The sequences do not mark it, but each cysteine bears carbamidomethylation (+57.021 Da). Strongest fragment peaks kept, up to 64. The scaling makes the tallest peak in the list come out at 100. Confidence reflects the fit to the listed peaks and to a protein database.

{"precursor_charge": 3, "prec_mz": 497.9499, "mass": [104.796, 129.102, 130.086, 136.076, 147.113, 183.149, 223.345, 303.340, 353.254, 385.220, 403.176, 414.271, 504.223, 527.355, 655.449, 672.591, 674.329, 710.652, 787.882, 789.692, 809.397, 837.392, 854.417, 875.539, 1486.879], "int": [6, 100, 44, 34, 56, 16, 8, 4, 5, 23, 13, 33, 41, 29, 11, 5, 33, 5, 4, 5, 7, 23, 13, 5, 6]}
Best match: RMDTIGYKIGPIK (confidence 0.99)
PTMs: none; Formula: C67H114N18O18S; Precursor error: -0.0 ppm; Explained intensity: 81%; Bonds covered: 8 of 12; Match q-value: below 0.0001; Observed mass: 1490.828 Da; Residues the ladder does not order: R1-D3, G10-I12
Marked peaks:
  129.102 y1-H2O
  130.086 y1-NH3
  136.076 imm Y
  147.113 y1
  403.176 b3
  414.271 y4
  504.223 b4
  527.355 y5
  655.449 y6
  674.329 b6
  809.397 a7
  837.392 b7
  875.539 y8

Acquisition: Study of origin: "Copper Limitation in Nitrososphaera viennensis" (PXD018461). Sample species: Nitrososphaera viennensis EN76. Sample details: strain: EN76; material: cells; treatment: copper limitation (TETA chelator); time: 13 days; extract: TRIzol protein extract. The enzyme used for digestion was trypsin. Tandem mass spectra were obtained on Q Exactive Plus. The peak lists were processed by MaxQuant, which moves fragments of known charge to their 1+ m/z.